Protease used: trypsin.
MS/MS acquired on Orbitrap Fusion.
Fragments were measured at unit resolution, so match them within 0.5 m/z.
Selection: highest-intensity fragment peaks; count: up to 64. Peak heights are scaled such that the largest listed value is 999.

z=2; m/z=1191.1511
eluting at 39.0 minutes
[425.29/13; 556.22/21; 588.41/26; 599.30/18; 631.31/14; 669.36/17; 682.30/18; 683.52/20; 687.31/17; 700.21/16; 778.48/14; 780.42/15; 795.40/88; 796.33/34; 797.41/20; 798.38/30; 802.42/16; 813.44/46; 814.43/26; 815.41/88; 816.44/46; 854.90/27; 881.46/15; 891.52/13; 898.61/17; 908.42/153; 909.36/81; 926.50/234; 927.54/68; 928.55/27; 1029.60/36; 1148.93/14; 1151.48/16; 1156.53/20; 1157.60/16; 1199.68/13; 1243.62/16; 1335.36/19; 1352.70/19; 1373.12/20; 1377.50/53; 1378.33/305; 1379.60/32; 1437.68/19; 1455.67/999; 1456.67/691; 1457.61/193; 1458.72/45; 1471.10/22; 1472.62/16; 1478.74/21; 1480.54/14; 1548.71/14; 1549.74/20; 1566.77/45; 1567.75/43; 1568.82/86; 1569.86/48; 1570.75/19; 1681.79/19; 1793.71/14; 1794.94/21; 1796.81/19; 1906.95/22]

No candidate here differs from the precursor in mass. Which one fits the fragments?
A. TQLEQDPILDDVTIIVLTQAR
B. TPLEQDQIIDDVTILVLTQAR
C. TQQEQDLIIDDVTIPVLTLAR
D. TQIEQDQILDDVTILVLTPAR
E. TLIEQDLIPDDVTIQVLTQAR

Answer: E
Matched b and y ion counts: 7 for A, 6 for B, 1 for C, 2 for D and 18 for E.

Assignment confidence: almost certain
Fragment matches: y13 (1455.67), y13 13C (1456.67), b8 (926.50), b8-18 (908.42), b7-18 (795.40), y7 (815.41), y14 (1568.82), b8-18 13C (909.36), b8 13C (927.54), y14 13C (1569.86), b7 (813.44), y7 13C (816.44), b14 (1566.77), b14 13C (1567.75), y9 (1029.60), y7-17 (798.38), y8 (928.55), b7 13C (814.43), y5 (588.41), b14-17 (1549.74), b12 (1352.70), b6-18 (682.30)